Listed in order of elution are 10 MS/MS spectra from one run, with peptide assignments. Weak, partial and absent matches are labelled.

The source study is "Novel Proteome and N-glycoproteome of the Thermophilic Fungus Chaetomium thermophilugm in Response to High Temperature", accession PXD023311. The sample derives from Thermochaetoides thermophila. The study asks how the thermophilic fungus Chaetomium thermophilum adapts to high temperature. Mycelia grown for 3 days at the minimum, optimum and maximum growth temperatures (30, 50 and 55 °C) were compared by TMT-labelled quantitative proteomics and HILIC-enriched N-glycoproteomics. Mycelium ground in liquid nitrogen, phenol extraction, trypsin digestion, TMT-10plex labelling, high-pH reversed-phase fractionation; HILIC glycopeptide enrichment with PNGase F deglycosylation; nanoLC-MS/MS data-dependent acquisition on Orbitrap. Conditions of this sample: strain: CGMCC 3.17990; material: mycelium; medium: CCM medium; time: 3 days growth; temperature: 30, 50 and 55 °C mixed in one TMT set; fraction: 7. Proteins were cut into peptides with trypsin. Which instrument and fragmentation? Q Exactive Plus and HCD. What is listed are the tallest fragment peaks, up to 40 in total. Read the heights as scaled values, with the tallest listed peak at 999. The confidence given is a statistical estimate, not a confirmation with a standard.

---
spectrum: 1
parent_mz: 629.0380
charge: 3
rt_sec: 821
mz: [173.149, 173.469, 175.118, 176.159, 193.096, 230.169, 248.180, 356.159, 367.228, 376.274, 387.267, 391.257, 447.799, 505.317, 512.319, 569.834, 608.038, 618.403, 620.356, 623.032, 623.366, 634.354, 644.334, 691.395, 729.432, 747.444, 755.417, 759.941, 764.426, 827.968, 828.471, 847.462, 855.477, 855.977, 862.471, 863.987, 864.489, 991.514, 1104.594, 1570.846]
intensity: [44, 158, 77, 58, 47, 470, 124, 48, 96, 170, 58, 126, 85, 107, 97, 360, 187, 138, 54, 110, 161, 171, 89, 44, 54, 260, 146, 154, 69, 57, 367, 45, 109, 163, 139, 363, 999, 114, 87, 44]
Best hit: (+229.16)-H(+57.02)K(+229.16)IEDELEK(+229.16)
Assignment confidence: 0.75
Alternative assignments: anything else, 0.25
Matched peaks:
- intact tag, 230.17
- y1+, 376.27
- b2++, 391.26
- b3++, 447.80
- y2+, 505.32
- b4++, 512.32
- b5++, 569.83
- y3+, 618.40
- parent-H2O+++, 623.03
- parent-NH3+++, 623.37
- b6++, 634.35
- y4-H2O+, 729.43
- y4+, 747.44
- b8++, 755.42
- y5+, 862.47
- y6+, 991.51
- y7+, 1104.59

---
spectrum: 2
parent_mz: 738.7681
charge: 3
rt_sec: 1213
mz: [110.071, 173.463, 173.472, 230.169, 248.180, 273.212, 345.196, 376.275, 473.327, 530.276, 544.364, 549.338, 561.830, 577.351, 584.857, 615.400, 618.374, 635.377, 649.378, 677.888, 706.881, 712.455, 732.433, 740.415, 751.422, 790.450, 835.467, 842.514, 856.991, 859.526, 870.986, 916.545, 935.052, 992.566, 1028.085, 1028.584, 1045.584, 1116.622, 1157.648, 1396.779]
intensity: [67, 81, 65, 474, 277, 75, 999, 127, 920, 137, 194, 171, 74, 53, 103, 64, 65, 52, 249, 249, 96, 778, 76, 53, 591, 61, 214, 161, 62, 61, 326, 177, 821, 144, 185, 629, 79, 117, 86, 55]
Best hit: (+229.16)-N(+0.98)GGAPLK(+229.16)AEGFPAAPK(+229.16) with an M+1 precursor
Assignment confidence: 0.90
Modified residues: a TMT 6/10/11-plex tag on the N-terminus, deamidation on N1, a TMT 6/10/11-plex tag on K7 and a TMT 6/10/11-plex tag on K16
Matched peaks:
- intact tag, 230.17
- b1+, 345.20
- y1+, 376.28
- y2+, 473.33
- b4+, 530.28
- y3+, 544.36
- b7++, 549.34
- b8++, 584.86
- y4+, 615.40
- b9++, 649.38
- b10++, 677.89
- y5+, 712.46
- parent-H2O+++, 732.43
- b6+, 740.42
- b11++, 751.42
- b13++, 835.47
- y12++, 842.51
- y6+, 859.53
- b14++, 870.99
- y7+, 916.55
- y15++, 935.05
- y8+, 1045.58
- y9+, 1116.62

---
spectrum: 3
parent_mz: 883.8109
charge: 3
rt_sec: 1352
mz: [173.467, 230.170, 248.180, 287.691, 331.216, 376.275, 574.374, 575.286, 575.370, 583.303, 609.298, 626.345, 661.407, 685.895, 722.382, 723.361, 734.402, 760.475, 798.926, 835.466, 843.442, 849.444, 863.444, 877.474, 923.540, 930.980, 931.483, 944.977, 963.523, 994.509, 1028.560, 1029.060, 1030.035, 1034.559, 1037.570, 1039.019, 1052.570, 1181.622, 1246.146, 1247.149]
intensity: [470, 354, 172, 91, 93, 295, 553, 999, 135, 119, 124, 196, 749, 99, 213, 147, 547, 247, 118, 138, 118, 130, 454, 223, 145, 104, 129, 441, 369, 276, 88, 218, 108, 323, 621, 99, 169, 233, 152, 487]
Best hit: (+229.16)-ETDQRPLLLGDEEYVSPTK(+229.16) with an M+1 precursor
Assignment confidence: 0.90
Modified residues: a TMT 6/10/11-plex tag on the N-terminus and a TMT 6/10/11-plex tag on K19
Matched peaks:
- intact tag, 230.17
- y3++, 287.69
- a1+, 331.22
- y1+, 376.28
- y3+, 574.37
- b3+, 575.29
- y4+, 661.41
- b11++, 734.40
- y5+, 760.48
- b12++, 798.93
- b13++, 863.44
- parent-H2O+++, 877.47
- y6+, 923.54
- b14++, 944.98
- b15++, 994.51
- y16-H2O++, 1028.56
- y16-NH3++, 1029.06
- y16++, 1037.57
- y7+, 1052.57
- y8+, 1181.62

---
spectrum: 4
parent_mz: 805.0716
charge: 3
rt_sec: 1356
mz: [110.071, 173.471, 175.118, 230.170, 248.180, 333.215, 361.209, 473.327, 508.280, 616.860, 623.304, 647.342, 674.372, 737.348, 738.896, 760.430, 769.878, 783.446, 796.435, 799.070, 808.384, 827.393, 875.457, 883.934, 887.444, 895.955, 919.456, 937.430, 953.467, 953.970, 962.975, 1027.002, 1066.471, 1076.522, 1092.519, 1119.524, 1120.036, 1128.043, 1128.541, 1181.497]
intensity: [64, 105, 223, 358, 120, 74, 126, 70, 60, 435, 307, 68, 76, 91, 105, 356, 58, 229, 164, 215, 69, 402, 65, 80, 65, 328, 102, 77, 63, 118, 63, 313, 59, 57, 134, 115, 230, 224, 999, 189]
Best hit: (+229.16)-MFDNAEEDK(+229.16)DLASQVSR
Assignment confidence: 0.99
Modified residues: a TMT 6/10/11-plex tag on the N-terminus and a TMT 6/10/11-plex tag on K9
Matched peaks:
- y1+, 175.12
- intact tag, 230.17
- a1+, 333.22
- b1+, 361.21
- b2+, 508.28
- y9++, 616.86
- b3+, 623.30
- y6+, 647.34
- y10++, 674.37
- b4+, 737.35
- y11++, 738.90
- y7+, 760.43
- b9++, 769.88
- parent-H2O+++, 799.07
- b5+, 808.38
- b10++, 827.39
- y8+, 875.46
- b11++, 883.93
- y14-NH3++, 887.44
- y14++, 895.96
- b12++, 919.46
- b6+, 937.43
- y15++, 953.47
- b13-H2O++, 953.97
- b13++, 962.98
- b14++, 1027.00
- b7+, 1066.47
- b15++, 1076.52
- b16++, 1120.04
- b8+, 1181.50

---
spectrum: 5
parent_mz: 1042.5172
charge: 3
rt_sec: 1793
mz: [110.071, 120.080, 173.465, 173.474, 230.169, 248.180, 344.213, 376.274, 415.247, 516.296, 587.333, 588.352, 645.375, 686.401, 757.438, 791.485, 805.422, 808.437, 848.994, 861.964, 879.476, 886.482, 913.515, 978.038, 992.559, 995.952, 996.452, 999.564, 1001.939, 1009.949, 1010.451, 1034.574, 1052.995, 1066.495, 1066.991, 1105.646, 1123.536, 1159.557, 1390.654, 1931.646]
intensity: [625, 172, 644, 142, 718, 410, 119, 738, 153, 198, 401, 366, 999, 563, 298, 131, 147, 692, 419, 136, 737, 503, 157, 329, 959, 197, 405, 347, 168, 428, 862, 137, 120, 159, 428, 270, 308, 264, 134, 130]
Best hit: (+229.16)-NATAVAELC(+57.02)DDSFEEHILAYGPDK(+229.16) with an M+2 precursor
Assignment confidence: 0.99
Modified residues: a TMT 6/10/11-plex tag on the N-terminus, carbamidomethylation on C9 and a TMT 6/10/11-plex tag on K24
Matched peaks:
- Imm-H, 110.07
- Imm-F, 120.08
- intact tag, 230.17
- b1+, 344.21
- y1+, 376.27
- b2+, 415.25
- b3+, 516.30
- b4+, 587.33
- y3+, 588.35
- y4+, 645.38
- b5+, 686.40
- b6+, 757.44
- y5+, 808.44
- y6+, 879.48
- b7+, 886.48
- y7+, 992.56
- b8+, 999.56
- b16++, 1009.95
- b16++ isotope, 1010.45
- b17++, 1066.50
- b17++ isotope, 1066.99
- y8+, 1105.65
- y23++, 1390.65

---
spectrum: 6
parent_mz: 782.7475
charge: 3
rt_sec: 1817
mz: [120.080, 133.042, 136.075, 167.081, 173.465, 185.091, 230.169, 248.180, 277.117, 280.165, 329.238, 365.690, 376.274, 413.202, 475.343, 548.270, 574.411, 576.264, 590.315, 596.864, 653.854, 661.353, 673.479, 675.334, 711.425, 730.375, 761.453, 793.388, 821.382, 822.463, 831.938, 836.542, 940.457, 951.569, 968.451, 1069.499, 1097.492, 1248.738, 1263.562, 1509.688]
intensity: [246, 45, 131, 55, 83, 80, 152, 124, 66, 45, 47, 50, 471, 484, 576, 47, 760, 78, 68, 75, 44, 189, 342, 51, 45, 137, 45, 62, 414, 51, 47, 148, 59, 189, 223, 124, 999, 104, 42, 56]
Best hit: (+229.16)-VTC(+57.02)AC(+57.02)FEPSLDYVVVK(+229.16) with an M+1 precursor
Assignment confidence: 0.99
Modified residues: a TMT 6/10/11-plex tag on the N-terminus, carbamidomethylation on C3, carbamidomethylation on C5 and a TMT 6/10/11-plex tag on K16
Matched peaks:
- Imm-F, 120.08
- Imm-C(cam), 133.04
- Imm-Y, 136.08
- int. PS-H2O, 167.08
- int. PS, 185.09
- intact tag, 230.17
- int. FE, 277.12
- b1+, 329.24
- y1+, 376.27
- int. PSLD, 413.20
- y2+, 475.34
- y3+, 574.41
- int. PSLDY, 576.26
- b3+, 590.32
- b4+, 661.35
- y4+, 673.48
- int. PSLDYV, 675.33
- a5+, 793.39
- b5+, 821.38
- y5+, 836.54
- a6+, 940.46
- y6+, 951.57
- b6+, 968.45
- a7+, 1069.50
- b7+, 1097.49
- y9+, 1248.74
- b9-H2O+, 1263.56
- b11+, 1509.69

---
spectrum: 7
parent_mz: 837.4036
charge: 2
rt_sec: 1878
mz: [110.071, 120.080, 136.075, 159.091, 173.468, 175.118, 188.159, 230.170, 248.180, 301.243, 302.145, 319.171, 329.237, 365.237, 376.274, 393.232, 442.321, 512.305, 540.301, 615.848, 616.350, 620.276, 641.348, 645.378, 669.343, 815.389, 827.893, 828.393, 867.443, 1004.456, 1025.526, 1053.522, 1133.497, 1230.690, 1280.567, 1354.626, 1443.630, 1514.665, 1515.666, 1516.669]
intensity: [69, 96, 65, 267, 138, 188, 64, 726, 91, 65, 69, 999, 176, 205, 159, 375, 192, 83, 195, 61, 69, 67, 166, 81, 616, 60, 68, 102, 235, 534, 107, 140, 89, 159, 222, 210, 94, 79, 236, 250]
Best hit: (+229.16)-YFEPTWWDGSR with an M+1 precursor
Assignment confidence: 0.99
Modified residues: a TMT 6/10/11-plex tag on the N-terminus
Matched peaks:
- Imm-F, 120.08
- Imm-Y, 136.08
- Imm-W, 159.09
- y1+, 175.12
- intact tag, 230.17
- y3-NH3+, 302.15
- y3+, 319.17
- a1+, 365.24
- b1+, 393.23
- a2+, 512.31
- b2+, 540.30
- y5+, 620.28
- a3+, 641.35
- b3+, 669.34
- parent-H2O++, 827.89
- parent-NH3++, 828.39
- b5+, 867.44
- y8+, 1004.46
- a6+, 1025.53
- b6+, 1053.52
- y9+, 1133.50
- y10+, 1280.57
- b8+, 1354.63

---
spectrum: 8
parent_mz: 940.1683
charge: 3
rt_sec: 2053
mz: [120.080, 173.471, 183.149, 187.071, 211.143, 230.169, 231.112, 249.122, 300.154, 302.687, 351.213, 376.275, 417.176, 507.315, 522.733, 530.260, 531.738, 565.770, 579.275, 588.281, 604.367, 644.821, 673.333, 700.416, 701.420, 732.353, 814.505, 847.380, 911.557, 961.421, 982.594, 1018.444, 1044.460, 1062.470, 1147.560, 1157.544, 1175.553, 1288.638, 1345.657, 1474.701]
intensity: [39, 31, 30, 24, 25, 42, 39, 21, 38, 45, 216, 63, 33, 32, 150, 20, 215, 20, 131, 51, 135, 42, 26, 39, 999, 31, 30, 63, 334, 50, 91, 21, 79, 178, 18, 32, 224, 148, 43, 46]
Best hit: (+229.16)-VNC(+57.02)EDNTLLGEFTLAPIPPMK(+229.16) with an M+1 precursor
Assignment confidence: 0.99
Modified residues: a TMT 6/10/11-plex tag on the N-terminus, carbamidomethylation on C3 and a TMT 6/10/11-plex tag on K21
Matched peaks:
- Imm-F, 120.08
- int. PI-CO, 183.15
- int. GE, 187.07
- int. PI, 211.14
- intact tag, 230.17
- int. FT-H2O, 231.11
- int. FT, 249.12
- int. LGE, 300.15
- y3++, 302.69
- y4++, 351.21
- y1+, 376.28
- y2+, 507.32
- y3+, 604.37
- y4+, 701.42
- b4+, 732.35
- y5+, 814.51
- b5+, 847.38
- y6+, 911.56
- b6+, 961.42
- y7+, 982.59
- b7-H2O+, 1044.46
- b7+, 1062.47
- a8+, 1147.56
- b8-H2O+, 1157.54
- b8+, 1175.55
- b9+, 1288.64
- b10+, 1345.66
- b11+, 1474.70

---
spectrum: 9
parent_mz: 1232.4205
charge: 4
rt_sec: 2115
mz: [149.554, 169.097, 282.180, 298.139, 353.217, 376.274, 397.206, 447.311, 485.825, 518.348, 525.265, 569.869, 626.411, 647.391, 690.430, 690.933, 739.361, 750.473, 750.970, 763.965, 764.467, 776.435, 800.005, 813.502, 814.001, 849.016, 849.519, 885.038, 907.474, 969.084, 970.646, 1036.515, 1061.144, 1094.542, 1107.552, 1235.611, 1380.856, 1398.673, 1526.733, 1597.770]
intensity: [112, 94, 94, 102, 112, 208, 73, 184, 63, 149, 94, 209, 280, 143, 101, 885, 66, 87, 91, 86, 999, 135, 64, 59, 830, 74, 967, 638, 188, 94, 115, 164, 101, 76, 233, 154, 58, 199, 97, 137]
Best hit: (+229.16)-K(+229.16)LVGNPALEFVAAPALAPAEVQVDQNLLAQYQAEMEEAAK(+229.16) with an M+2 precursor
Assignment confidence: 0.65
Alternative assignments: (+229.16)-K(+229.16)LVGNPALEFVAAPALAPAEVQVDQN(+0.98)LLAQYQAEMEEAAK(+229.16) with an M+1 precursor, 0.20; (+229.16)-K(+229.16)LVGNPALEFVAAPALAPAEVQVDQ(+0.98)NLLAQYQAEMEEAAK(+229.16) with an M+1 precursor, 0.05; (+229.16)-K(+229.16)LVGNPALEFVAAPALAPAEVQ(+0.98)VDQNLLAQYQAEMEEAAK(+229.16) with an M+1 precursor, 0.05
Deamidation and a 13C precursor both add about 1 Da.
Matched peaks (top candidate):
- int. PA, 169.10
- int. PAL, 282.18
- int. PAE, 298.14
- int. APAL, 353.22
- y1+, 376.27
- int. PAEV, 397.21
- y2+, 447.31
- b5++, 485.83
- y3+, 518.35
- int. PAEVQ, 525.27
- b7++, 569.87
- b8++, 626.41
- y4+, 647.39
- b9++, 690.93
- b10++, 764.47
- y5+, 776.44
- b11++, 814.00
- b12++, 849.52
- b13++, 885.04
- y6+, 907.47
- b15++, 969.08
- b5+, 970.65
- y7+, 1036.52
- b17++, 1061.14
- y8+, 1107.55
- y9+, 1235.61
- b9+, 1380.86
- y10+, 1398.67
- y11+, 1526.73
- y12+, 1597.77

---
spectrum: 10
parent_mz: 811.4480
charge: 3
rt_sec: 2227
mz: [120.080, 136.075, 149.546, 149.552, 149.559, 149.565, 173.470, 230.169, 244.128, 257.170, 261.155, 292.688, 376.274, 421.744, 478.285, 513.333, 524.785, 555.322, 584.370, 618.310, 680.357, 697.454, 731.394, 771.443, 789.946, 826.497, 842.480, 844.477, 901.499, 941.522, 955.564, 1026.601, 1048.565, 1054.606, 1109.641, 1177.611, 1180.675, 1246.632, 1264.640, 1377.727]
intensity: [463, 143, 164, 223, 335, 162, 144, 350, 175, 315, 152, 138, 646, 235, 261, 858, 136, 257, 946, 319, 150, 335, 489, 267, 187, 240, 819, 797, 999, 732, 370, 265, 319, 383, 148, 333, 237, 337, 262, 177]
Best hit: (+229.16)-IC(+57.02)DILGFESLIDEIAHK(+229.16) with an M+1 precursor
Assignment confidence: 0.99
Modified residues: a TMT 6/10/11-plex tag on the N-terminus, carbamidomethylation on C2 and a TMT 6/10/11-plex tag on K17
Matched peaks:
- Imm-F, 120.08
- intact tag, 230.17
- y2++, 257.17
- y3++, 292.69
- y1+, 376.27
- y2+, 513.33
- y3+, 584.37
- b3+, 618.31
- y4+, 697.45
- b4+, 731.39
- y5+, 826.50
- b5+, 844.48
- b6+, 901.50
- y6+, 941.52
- b7+, 1048.57
- y7+, 1054.61
- b8+, 1177.61
- b9-H2O+, 1246.63
- b9+, 1264.64
- b10+, 1377.73